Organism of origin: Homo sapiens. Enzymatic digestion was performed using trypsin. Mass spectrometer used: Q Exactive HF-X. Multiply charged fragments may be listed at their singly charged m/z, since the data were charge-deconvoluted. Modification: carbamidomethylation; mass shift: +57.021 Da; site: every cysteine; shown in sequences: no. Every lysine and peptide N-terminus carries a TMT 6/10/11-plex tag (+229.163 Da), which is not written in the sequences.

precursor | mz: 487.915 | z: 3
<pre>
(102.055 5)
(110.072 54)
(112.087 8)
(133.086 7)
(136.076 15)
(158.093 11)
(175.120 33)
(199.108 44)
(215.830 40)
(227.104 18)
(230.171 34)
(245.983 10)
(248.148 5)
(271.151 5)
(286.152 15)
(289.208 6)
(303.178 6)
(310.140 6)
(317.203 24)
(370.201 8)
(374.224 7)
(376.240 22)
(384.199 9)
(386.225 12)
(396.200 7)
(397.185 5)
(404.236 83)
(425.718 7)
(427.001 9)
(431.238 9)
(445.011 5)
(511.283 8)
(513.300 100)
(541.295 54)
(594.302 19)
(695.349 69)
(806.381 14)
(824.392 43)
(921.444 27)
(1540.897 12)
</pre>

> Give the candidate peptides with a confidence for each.
* SSHPETYQQR	very strong

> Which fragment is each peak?
513.30,a3
404.24,b2
695.35,y5
110.07,H immonium
541.30,b3
199.11,int(PE-CO)
824.39,y6
230.17,tag ion
175.12,y1
921.44,y7
317.20,b1
376.24,a2
594.30,y4
227.10,int(PE)
136.08,Y immonium
286.15,y2-NH3
806.38,y6-H2O
386.23,b2-H2O
158.09,y1-NH3
431.24,y3
384.20,b5++
112.09,R-NH3 immonium
425.72,b6-H2O++
303.18,y2
289.21,a1
271.15,b3++
102.06,E immonium

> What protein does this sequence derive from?
Adhesion G protein-coupled receptor F5 (ADGRF5, Q8IZF2), residues 860 to 869.

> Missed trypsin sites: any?
Missed cleavages: none.

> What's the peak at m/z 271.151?
The peak at m/z 271.151 is assigned to b3++, which represents the first 3 residues (SSH), charge 2+.

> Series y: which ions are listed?
y1, y2, y3, y4, y5, y6 and y7.